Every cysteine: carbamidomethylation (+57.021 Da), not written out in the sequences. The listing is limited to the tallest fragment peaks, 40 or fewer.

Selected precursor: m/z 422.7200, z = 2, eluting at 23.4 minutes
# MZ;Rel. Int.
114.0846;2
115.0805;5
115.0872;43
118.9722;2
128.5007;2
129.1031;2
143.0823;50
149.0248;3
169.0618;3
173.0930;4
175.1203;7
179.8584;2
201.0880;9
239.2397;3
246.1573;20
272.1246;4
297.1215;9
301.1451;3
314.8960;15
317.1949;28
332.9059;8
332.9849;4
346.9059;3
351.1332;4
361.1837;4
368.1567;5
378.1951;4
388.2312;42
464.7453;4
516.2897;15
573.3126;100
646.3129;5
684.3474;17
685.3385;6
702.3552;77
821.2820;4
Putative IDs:
#1 AAEGQAAAR: 99%
Modified residues: none; Calculated mass: 843.4199 Da; Mass error: +6.6 ppm; Matched intensity: 81%; Bonds covered: 7 of 8; Protein match: Myosin light chain kinase 2, skeletal/cardiac muscle (MYLK2, Q9H1R3); Species: Homo sapiens; Neutral mass: 843.425 Da; Order not fixed by the main ion series: none
Ion assignments: 115.0872 = a2 | 143.0823 = b2 | 173.0930 = int AE-CO | 175.1203 = y1 | 201.0880 = int AE | 246.1573 = y2 | 272.1246 = b3 | 317.1949 = y3 | 378.1951 = y8-H2O^2+ | 388.2312 = y4 | 516.2897 = y5 | 573.3126 = y6 | 684.3474 = y7-H2O | 702.3552 = y7

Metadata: The specimen is from Homo sapiens. Proteins were subjected to digestion with trypsin. Spectra were acquired by HCD fragmentation.